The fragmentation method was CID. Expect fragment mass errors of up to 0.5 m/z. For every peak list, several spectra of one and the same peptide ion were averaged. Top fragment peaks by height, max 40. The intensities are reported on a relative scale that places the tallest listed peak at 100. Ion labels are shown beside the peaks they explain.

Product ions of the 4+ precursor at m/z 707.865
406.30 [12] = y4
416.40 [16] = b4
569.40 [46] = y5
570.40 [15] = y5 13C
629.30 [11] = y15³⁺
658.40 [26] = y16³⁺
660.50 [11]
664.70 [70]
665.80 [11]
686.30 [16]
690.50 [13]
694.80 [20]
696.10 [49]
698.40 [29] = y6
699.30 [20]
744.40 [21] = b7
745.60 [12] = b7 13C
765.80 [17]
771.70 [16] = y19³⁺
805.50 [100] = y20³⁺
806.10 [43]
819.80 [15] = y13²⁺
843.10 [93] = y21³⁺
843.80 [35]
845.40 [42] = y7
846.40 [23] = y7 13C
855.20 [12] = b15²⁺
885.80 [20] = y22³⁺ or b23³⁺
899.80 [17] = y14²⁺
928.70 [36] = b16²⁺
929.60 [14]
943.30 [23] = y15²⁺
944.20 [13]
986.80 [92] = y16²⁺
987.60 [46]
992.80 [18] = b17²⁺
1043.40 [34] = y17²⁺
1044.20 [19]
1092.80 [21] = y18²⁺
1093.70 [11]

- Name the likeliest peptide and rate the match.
  SSKITQVISSC(+57.02)FTRLFKFEYSSGR (confidence 0.99)

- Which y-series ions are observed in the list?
  y4, y5, y6, y7, y13, y14, y15, y16, y17, y18, y19, y20 and y21.

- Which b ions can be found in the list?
  b4, b7, b15, b16 and b17.